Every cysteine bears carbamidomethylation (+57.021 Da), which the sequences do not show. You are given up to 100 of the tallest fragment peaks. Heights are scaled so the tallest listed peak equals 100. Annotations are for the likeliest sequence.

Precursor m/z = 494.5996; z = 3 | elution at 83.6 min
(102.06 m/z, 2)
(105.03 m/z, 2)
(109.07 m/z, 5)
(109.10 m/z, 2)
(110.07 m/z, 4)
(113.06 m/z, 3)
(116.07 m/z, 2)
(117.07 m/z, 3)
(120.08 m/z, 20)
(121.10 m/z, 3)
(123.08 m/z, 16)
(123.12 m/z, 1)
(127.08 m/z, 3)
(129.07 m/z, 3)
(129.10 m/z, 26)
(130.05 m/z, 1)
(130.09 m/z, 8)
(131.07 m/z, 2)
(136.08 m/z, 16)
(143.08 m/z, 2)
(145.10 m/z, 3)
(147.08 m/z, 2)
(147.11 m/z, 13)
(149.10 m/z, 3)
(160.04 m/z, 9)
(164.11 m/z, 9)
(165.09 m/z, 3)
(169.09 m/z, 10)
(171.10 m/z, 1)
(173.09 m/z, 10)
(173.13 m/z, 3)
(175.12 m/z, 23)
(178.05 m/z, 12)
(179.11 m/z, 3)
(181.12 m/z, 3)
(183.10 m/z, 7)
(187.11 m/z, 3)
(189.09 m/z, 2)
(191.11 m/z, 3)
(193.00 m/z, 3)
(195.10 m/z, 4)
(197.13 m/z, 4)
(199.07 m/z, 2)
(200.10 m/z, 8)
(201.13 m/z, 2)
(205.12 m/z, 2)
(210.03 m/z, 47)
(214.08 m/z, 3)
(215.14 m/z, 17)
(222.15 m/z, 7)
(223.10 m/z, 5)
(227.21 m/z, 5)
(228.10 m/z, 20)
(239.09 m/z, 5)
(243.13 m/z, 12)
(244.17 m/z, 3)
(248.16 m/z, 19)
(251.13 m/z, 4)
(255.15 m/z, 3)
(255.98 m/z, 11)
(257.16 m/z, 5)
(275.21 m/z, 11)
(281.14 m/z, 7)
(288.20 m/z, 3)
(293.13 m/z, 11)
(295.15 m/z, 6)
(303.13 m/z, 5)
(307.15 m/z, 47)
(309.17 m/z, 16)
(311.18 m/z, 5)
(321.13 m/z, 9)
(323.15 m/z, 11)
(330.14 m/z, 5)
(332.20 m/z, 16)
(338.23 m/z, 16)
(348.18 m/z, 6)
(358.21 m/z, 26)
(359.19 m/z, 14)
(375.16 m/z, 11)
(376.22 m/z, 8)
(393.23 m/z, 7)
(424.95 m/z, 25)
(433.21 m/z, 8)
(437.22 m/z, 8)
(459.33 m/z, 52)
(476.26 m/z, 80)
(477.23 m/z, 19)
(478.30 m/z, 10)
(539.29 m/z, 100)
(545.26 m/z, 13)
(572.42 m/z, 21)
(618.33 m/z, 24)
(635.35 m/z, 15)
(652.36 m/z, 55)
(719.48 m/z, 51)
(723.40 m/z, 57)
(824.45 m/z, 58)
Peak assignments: 147.11 is y1, 248.16 is y2, 376.22 is y3, 539.29 is y4, 652.36 is y5, 723.40 is y6, 824.45 is y7, 243.13 is b2, 545.26 is b6, 129.10 is y1-H2O, 130.09 is y1-NH3, 116.07 is y2-NH3++, 358.21 is y3-H2O, 359.19 is y3-NH3, 215.14 is a2, 303.13 is int SSGA, 102.06 is imm. E, 136.08 is imm. Y
Top hit: LESSGALTALYQTK - high
Chemical formula: C65H108N16O23; Mass error: -0.2 ppm; Share of listed intensity explained: 35%; Backbone bonds with an ion: 9 of 13; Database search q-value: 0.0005; Neutral mass: 1480.777 Da; Order not shown by the fragments: L1-E2, S3-A6

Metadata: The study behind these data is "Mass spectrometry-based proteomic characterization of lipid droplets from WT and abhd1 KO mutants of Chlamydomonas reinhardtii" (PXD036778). Sample from Chlamydomonas reinhardtii. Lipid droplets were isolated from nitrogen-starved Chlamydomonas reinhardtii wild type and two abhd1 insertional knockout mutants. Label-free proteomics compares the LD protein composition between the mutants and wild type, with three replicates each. The sample: material: isolated lipid droplets; treatment: nitrogen starvation; genotype: wild type. Digestion: trypsin. Spectra from Q Exactive HF.